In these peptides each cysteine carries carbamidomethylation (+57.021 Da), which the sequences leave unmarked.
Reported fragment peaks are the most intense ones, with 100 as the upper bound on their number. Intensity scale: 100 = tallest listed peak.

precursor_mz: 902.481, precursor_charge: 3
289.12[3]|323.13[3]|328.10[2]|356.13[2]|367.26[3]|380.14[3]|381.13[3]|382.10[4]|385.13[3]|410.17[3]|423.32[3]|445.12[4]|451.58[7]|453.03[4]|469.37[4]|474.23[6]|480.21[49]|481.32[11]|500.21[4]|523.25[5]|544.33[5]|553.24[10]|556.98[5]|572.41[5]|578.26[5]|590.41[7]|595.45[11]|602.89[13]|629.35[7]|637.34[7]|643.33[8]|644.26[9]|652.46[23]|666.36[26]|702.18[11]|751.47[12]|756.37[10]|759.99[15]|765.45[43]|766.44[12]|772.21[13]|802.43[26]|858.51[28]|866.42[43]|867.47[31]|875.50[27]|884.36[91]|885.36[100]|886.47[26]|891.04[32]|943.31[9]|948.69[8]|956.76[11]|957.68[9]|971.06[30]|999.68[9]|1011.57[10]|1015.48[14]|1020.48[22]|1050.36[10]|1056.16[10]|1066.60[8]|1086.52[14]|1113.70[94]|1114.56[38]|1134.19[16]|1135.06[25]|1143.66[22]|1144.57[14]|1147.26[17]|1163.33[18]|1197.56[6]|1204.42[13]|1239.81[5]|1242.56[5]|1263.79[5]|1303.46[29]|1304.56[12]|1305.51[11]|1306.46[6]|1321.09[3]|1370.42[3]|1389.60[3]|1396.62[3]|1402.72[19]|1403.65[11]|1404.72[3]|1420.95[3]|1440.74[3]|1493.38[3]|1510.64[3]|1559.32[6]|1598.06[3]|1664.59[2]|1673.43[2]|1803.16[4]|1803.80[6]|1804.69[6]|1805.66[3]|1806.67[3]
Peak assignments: y3 381.13; y4 480.21; y5 595.45; y6 666.36; y7 765.45; y9 1015.48; y10 1086.52; y11 1143.66; y14 2+ 751.47; y23 2+ 1239.81; b5 590.41; b7 802.43; b11 2+ 602.89; b17 1803.80; b18 2+ 971.06; b19 2+ 1020.48; b20 2+ 1056.16; b21 2+ 1113.70; b22 2+ 1163.33; y5-NH3 578.26; b4-H2O 410.17; b19-H2O 2+ 1011.57; b23-H2O 2+ 1197.56; b12-H2O 2+ or y12-H2O 2+ 643.33; y12 2+ or b12 2+ 652.46; y13 2+ or b13 2+ 702.18; b8-H2O or y8-NH3 885.36; y13 or b13 1402.72; y4 M+1 481.32; y7 M+1 766.44; y11 M+1 1144.57; b17 M+1 1804.69
Ranking:
* VQAER[+6.0201]PDTMLGVVCGALHVADVSLR[+6.0201] (confidence 99%)
Molecular formula: C102[13C]12H193N35O36S2
Bonds covered: 13 of 24
Species: Homo sapiens
Residues whose order the peaks leave open: V1-Q2, A3-R5, P6-D7, T8-G11, V12-C14, S23-R25

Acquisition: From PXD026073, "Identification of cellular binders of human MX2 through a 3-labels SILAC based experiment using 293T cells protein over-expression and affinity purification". Sample source (organism): Homo sapiens. The protease used was trypsin. Instrument used: LTQ Orbitrap Velos. The fragment scans are low resolution (about ±0.5 m/z).